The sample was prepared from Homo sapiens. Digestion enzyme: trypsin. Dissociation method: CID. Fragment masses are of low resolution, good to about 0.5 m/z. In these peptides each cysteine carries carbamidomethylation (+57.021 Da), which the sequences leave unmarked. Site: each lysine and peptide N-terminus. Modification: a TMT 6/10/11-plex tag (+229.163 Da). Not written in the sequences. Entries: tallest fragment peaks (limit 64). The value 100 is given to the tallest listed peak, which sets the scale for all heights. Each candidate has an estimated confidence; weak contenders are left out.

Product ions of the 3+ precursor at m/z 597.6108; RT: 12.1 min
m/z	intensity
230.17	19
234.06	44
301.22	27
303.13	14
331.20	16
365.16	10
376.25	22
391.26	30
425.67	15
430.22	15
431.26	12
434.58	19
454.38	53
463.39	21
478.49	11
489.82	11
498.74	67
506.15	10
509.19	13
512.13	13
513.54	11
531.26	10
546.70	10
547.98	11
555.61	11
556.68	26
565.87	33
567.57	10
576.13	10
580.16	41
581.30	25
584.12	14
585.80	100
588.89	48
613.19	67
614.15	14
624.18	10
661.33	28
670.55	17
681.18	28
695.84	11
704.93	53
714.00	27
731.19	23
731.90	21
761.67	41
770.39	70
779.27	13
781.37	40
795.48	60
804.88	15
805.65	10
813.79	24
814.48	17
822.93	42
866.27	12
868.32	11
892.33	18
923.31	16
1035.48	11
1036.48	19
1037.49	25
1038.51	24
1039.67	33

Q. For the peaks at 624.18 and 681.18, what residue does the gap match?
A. A difference of 57.00 is observed; it matches glycine (G), residue mass 57.02.

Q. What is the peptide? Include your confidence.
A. APNTPASGANGDGSMSQ (0.99)

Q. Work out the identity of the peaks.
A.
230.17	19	none
234.06	44	y2
301.22	27	b1
303.13	14	none
331.20	16	none
365.16	10	y3
376.25	22	none
391.26	30	none
425.67	15	none
430.22	15	none
431.26	12	none
434.58	19	none
454.38	53	b8-H2O^2
463.39	21	b8^2
478.49	11	none
489.82	11	b9-H2O^2
498.74	67	b9^2
506.15	10	none
509.19	13	y5
512.13	13	none
513.54	11	none
531.26	10	none
546.70	10	b10-H2O^2
547.98	11	none
555.61	11	none
556.68	26	none
565.87	33	none
567.57	10	none
576.13	10	none
580.16	41	none
581.30	25	none
584.12	14	none
585.80	100	none
588.89	48	none
613.19	67	b4
614.15	14	b4 M+1
624.18	10	y6
661.33	28	b13-H2O^2
670.55	17	b13^2
681.18	28	y7
695.84	11	none
704.93	53	b14-H2O^2
714.00	27	b14^2
731.19	23	none
731.90	21	none
761.67	41	none
770.39	70	b15-H2O^2
779.27	13	b15^2
781.37	40	b6
795.48	60	none
804.88	15	none
805.65	10	none
813.79	24	b16-H2O^2
814.48	17	none
822.93	42	b16^2
866.27	12	y9
868.32	11	none
892.33	18	none
923.31	16	y10
1035.48	11	none
1036.48	19	none
1037.49	25	none
1038.51	24	none
1039.67	33	none

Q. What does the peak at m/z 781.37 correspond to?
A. Ion: b6. m/z: 781.37. Corresponds to the first 6 residues (APNTPA), charge 1+.

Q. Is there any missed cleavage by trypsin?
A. The peptide contains none.

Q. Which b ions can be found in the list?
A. b1, b4, b6, b8, b9, b13, b14, b15 and b16.